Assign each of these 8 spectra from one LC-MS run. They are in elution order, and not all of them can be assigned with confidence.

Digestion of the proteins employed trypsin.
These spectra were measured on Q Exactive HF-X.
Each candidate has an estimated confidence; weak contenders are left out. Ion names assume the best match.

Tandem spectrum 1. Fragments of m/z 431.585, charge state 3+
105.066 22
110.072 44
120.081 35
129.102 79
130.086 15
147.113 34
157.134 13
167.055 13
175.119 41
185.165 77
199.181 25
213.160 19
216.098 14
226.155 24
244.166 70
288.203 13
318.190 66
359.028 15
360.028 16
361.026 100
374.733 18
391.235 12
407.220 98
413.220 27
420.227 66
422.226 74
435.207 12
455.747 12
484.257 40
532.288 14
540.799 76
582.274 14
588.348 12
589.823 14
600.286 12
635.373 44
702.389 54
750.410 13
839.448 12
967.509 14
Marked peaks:
- y1, 175.119
- y4, 588.348
- y5, 702.389
- y6, 839.448
- y6++, 420.227
- y7++, 455.747
- y8, 967.509
- y8++, 484.257
- y9++, 540.799
- b2, 213.160
- y9-NH3++, 532.288
- a2, 185.165
- imm(H), 110.072
Leading candidate: VILGAHNEK[Carbamidomethyl]VR [low, 60%] or VILGAHNE[Carbamidomethyl]KVR [very low, 15%] or something else [very low, 25%]
The site of the modification is ambiguous.

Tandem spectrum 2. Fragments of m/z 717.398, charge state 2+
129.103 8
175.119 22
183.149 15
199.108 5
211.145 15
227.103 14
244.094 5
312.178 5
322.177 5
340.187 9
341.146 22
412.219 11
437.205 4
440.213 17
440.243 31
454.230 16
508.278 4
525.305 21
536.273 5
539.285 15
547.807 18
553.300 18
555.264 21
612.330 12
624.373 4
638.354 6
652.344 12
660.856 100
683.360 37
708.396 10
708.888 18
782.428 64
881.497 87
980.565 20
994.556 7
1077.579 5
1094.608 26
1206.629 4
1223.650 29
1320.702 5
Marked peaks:
- y1, 175.119
- y2, 312.178
- y4, 555.264
- y5, 683.360
- y6, 782.428
- y7, 881.497
- y8, 980.565
- y9, 1094.608
- y9++, 547.807
- y10, 1223.650
- y10++, 612.330
- y11, 1320.702
- y11++, 660.856
- b2, 211.145
- b3, 340.187
- b4, 454.230
- b5, 553.300
- b9, 994.556
- y9-NH3, 1077.579
- y10-NH3, 1206.629
- y11-NH3++, 652.344
- b3-H2O, 322.177
- b4-NH3, 437.205
- b5-NH3, 536.273
- a2, 183.149
- a5, 525.305
- precursor-H2O++, 708.396
- precursor-NH3++, 708.888
- PE-CO internal, 199.108
- PE internal, 227.103
- EN internal, 244.094
- PEN internal, 341.146
- PENV internal, 440.213
- PENVV internal, 539.285
- PENVVV internal, 638.354
Leading candidate: LPENVVVKDQHR [high, 99%]
Elemental formula: C62H104N20O19 | Bonds covered: 11 of 11

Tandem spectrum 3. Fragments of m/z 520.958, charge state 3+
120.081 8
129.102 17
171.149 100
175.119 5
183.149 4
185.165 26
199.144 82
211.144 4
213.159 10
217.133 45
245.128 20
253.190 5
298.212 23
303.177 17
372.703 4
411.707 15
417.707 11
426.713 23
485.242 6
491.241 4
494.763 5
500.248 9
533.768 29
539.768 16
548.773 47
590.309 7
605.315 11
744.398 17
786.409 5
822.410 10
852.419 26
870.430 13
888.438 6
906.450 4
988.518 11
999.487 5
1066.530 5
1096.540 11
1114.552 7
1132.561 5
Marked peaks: no assignments
Leading candidate: unassigned

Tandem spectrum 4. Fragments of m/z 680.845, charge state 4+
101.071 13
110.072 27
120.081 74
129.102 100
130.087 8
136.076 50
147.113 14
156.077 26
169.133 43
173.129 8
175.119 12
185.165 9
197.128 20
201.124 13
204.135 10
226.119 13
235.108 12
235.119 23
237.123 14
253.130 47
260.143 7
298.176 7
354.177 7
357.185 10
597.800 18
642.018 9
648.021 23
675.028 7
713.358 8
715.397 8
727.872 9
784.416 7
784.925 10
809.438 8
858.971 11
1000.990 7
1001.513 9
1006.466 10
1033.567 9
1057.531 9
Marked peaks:
- y1, 156.077
- y2, 253.130
- y3, 354.177
- y6, 713.358
- y6++, 357.185
- y9, 1057.531
- y10++, 597.800
- y12++, 727.872
- y13++, 784.416
- y17++, 1000.990
- b2, 260.143
- b9, 1006.466
- y2-H2O, 235.119
- PV-CO internal, 169.133
- VT-CO internal, 173.129
- PV internal, 197.128
- VT internal, 201.124
- PVT internal, 298.176
- imm(H), 110.072
- imm(F), 120.081
- imm(Y), 136.076
Leading candidate: KMPVTYDNGFLFIHTDKPVYTPH [high, 99%]
Elemental formula: C128H186N30O34S | Bonds covered: 11 of 22

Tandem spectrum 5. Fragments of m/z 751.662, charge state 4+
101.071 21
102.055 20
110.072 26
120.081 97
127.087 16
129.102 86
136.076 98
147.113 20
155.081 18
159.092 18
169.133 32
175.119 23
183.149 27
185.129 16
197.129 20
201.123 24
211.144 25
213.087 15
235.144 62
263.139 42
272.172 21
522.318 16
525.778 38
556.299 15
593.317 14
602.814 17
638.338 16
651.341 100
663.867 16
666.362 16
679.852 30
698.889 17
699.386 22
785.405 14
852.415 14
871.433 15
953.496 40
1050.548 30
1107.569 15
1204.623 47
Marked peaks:
- y1, 175.119
- y4, 556.299
- y7, 785.405
- y9, 953.496
- y10, 1050.548
- y10++, 525.778
- y11, 1107.569
- y12, 1204.623
- y12++, 602.814
- y13++, 651.341
- y14++, 679.852
- b2, 263.139
- a2, 235.144
- GP-CO internal, 127.087
- GP internal, 155.081
- PL-CO internal, 183.149
- PL internal, 211.144
- imm(H), 110.072
- imm(F), 120.081
- imm(Y), 136.076
Leading candidate: VYLGGGLKLLN[Deamidated]GTPLFGPPGPPAAASPFHR picked at isotope +1 [fairly high, 90%]
Elemental formula: C142H216N36O36 | Bonds covered: 10 of 29

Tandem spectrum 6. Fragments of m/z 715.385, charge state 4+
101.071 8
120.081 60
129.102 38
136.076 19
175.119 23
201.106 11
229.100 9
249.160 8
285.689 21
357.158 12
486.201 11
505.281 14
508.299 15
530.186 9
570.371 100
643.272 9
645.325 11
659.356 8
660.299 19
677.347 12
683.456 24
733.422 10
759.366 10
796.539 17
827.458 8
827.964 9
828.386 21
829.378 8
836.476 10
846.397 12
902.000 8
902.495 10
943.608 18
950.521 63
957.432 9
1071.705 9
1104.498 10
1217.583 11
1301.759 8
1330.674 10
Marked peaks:
- y1, 175.119
- y5, 570.371
- y5++, 285.689
- y6, 683.456
- y7, 796.539
- y8, 943.608
- y9, 1071.705
- y11, 1301.759
- y14++, 836.476
- y15++, 902.000
- y16++, 950.521
- b6, 660.299
- b7, 759.366
- b8, 846.397
- y14-NH3++, 827.964
- b5-NH3, 530.186
- b6-NH3, 643.272
- b8-H2O, 828.386
- b8-NH3, 829.378
- PM-CO internal, 201.106
- PM internal, 229.100
- PMQ internal, 357.158
- PMQE internal, 486.201
- PN[Deamidated]GYLV internal, 645.325
- imm(Q), 101.071
- imm(F), 120.081
- imm(Y), 136.076
- y15++ 13C, 902.495
Leading candidate: NPN[Deamidated]GYLVSIPMQELDDKFIIPGLKR [fairly high, 90%] or N[Deamidated]PNGYLVSIPMQELDDKFIIPGLKR [very low, 5%]
The site of the modification is ambiguous.
Elemental formula: C130H208N32O38S | Bonds covered: 13 of 24

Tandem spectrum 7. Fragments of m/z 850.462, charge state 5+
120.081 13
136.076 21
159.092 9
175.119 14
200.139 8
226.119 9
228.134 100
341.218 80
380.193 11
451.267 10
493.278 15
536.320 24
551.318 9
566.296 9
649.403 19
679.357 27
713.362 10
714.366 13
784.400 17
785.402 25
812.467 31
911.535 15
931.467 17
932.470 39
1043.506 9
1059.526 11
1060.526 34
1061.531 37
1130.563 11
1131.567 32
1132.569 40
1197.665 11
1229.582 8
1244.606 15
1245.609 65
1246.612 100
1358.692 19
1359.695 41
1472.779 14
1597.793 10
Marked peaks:
- y1, 175.119
- y4, 536.320
- y5, 649.403
- y6, 812.467
- y7, 911.535
- y10, 1197.665
- b3, 380.193
- b4, 493.278
- b5, 679.357
- b11, 1246.612
- imm(F), 120.081
- imm(Y), 136.076
- imm(W), 159.092
Leading candidate: IEHLWPQGPSTVDAAFLWDKKLYLIQGTQVYIFLTR picked at isotope +1 [fairly high, 85%] or something else [very low, 15%]
Elemental formula: C203H304N48O52 | Bonds covered: 10 of 35

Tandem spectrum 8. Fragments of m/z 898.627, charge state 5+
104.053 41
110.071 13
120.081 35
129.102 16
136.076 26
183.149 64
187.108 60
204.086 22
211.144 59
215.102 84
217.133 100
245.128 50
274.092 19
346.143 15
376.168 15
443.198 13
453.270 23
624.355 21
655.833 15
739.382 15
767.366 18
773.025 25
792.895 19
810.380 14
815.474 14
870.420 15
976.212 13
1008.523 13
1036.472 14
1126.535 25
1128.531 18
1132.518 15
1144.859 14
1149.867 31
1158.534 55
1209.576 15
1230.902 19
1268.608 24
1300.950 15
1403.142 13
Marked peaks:
- y5, 624.355
- y6, 739.382
- y7, 870.420
- y11, 1268.608
- y13++, 767.366
- y17++, 1036.472
- y19++, 1158.534
- y23++, 1403.142
- y28+++, 1149.867
- b2, 215.102
- b3, 346.143
- b4, 443.198
- b20++, 1209.576
- y19-CH4SO++, 1126.535
- a2, 187.108
- PL-CO internal, 183.149
- PL internal, 211.144
- PF-CO internal, 217.133
- PF internal, 245.128
- MPF internal, 376.168
- PLLE internal, 453.270
- imm(M), 104.053
- imm(H), 110.071
- imm(F), 120.081
- imm(Y), 136.076
Leading candidate: N[Deamidated]VMPFPLLEPFNFHDVFQPFYDM[Oxidation]IHQAQQAMDAHLQR [fairly high, 85%] or something else [very low, 15%]
Elemental formula: C206H294N52O56S3 | Bonds covered: 12 of 36